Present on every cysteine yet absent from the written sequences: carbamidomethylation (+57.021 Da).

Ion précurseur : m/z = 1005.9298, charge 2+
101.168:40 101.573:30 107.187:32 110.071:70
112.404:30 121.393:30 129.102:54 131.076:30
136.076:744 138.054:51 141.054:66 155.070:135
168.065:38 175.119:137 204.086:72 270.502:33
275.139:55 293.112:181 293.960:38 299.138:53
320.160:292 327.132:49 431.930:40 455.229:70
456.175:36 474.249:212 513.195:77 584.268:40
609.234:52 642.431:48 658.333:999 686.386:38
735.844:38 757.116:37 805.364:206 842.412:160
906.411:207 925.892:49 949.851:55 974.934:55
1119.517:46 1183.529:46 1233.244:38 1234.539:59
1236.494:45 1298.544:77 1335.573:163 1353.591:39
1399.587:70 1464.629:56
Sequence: VGYYETDNYTM(ox)PSPAMR (confidence 99%)
Modified residues: oxidation on M11 | Elemental formula: C87H127N21O30S2 | Monoisotopic mass: 2009.8499 Da | Precursor error: -2.4 ppm | Matched intensity: 69% | Cleavages seen: 9 of 16 | Organism: Homo sapiens | Observed mass: 2009.845 Da
Labelled peaks: 658.333 y6 | 136.076 Y immonium | 320.160 b3 | 474.249 y4 | 906.411 y8 | 805.364 y7 | 293.112 internal YE | 842.412 y8-CH4SO | 175.119 y1 | 1298.544 y11 | 513.195 internal GYYE | 1399.587 y12 | 129.102 a2 | 299.138 internal YY-CO | 327.132 internal YY | 1119.517 y10-CH4SO | 1183.529 y10 | 456.175 internal YYE

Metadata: Sampled organism(s): Homo sapiens. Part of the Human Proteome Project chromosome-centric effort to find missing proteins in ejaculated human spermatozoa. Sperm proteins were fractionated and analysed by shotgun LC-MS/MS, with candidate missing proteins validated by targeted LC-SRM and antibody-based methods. Sample conditions: material: ejaculated spermatozoa. Digested with trypsin. Fragmentation by HCD.